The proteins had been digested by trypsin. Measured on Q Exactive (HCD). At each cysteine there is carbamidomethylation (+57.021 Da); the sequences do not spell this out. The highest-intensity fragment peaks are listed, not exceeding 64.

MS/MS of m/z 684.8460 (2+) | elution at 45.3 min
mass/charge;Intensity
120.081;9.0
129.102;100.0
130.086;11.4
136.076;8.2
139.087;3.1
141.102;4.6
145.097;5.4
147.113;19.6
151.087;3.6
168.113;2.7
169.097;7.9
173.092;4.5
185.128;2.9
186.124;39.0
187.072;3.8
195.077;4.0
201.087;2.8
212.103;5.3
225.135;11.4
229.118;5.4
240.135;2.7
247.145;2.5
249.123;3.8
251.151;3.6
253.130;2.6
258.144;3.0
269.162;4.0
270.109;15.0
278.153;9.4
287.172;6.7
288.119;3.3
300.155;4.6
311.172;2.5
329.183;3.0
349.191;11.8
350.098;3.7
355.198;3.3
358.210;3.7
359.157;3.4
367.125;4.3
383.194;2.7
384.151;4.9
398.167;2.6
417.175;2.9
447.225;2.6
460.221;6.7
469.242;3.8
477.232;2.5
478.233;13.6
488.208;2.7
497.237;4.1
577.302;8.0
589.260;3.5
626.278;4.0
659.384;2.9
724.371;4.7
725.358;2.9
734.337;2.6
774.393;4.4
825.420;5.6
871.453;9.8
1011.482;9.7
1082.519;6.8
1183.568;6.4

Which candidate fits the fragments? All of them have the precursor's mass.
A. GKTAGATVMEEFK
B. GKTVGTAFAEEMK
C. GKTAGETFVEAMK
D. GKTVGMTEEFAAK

The answer is C. Matched fragment ions of the b and y series: 7 for A, 6 for B, 13 for C and 5 for D.

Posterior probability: 0.99
Annotation:
120.081	Imm-F
129.102	y1-H2O
130.086	y1-NH3
145.097	internal TA-CO
147.113	y1
168.113	b2-H2O
169.097	b2-NH3
173.092	internal TA
186.124	b2
187.072	internal GE
201.087	internal EA
229.118	internal VE
247.145	internal FV
249.123	internal TF
269.162	b3-H2O
270.109	internal GET-H2O
278.153	y2
287.172	b3
288.119	internal GET
300.155	internal VEA
349.191	y3
358.210	b4
359.157	internal TAGE
447.225	internal FVEA
460.221	y4-H2O
477.232	internal ETFV
478.233	y4
497.237	y9-H2O²⁺
577.302	y5
724.371	y6
825.420	y7
1011.482	y9
1082.519	y10
1183.568	y11